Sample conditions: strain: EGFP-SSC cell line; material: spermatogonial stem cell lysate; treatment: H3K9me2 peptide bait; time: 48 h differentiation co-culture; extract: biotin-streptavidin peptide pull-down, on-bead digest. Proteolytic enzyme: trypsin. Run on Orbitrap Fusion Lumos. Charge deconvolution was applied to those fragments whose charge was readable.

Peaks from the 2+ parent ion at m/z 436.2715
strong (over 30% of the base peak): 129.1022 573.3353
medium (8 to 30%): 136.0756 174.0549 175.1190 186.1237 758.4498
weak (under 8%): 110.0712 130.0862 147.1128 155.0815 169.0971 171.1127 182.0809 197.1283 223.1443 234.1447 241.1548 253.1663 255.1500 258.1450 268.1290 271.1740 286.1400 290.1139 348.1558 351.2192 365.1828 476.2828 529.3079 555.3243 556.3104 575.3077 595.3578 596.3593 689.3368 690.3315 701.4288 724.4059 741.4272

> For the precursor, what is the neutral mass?
Applying (m/z − 1.00728) × 2 yields 870.528 Da.

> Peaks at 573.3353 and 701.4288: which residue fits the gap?
For a gap of 128.0935, the match is lysine (K), with residue mass 128.0950.

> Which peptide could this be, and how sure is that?
IGKPSTIR
Assignment confidence: 0.99

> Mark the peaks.
y5 at 573.3353 | int. GK at 186.1237 | y7 at 758.4498 | y1 at 175.1190 | y5-NH3 at 556.3104 | y4 at 476.2828 | y5-H2O at 555.3243 | int. PST-H2O at 268.1290 | int. PST at 286.1400 | y6 at 701.4288 | y6 2+ at 351.2192 | y7-NH3 at 741.4272 | y2-NH3 at 271.1740 | b2 at 171.1127

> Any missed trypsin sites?
Missed sites: 0.

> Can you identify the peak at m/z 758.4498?
The ion y7 gives the peak at m/z 758.4498; it corresponds to the last 7 residues (GKPSTIR), charge 1+.

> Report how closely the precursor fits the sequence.
m/z (calc) = 436.2716; error = -0.3 ppm.